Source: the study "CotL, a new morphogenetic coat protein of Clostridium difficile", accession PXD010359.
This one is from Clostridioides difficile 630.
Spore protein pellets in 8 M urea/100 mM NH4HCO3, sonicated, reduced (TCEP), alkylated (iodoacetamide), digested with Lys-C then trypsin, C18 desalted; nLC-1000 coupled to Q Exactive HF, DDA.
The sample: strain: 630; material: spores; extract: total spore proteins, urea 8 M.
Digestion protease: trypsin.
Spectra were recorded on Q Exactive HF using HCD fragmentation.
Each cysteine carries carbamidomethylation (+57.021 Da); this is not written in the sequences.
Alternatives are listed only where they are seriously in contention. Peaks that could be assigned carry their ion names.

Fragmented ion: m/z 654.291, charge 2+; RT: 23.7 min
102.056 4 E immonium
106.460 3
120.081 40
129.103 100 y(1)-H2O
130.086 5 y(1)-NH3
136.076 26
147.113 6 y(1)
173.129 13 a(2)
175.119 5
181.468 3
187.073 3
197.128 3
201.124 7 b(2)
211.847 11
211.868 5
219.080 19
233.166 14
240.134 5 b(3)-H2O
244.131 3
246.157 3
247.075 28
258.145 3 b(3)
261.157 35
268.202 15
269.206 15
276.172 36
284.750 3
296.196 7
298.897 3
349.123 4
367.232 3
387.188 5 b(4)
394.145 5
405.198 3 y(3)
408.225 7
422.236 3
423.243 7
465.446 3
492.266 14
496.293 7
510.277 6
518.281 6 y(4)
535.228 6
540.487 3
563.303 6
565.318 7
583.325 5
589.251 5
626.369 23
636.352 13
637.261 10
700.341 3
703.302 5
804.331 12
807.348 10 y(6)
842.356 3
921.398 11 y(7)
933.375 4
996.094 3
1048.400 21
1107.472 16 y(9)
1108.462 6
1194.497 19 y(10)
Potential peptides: {"ISGENCELEEK": 0.99}
Mods: only the fixed ones
Elemental formula: C52H86N14O23S
Matched intensity: 31%
Source protein: Chromosome partition protein Smc (smc, Q18BB2)
Location: 834-844
Order taken from the database: C6-E7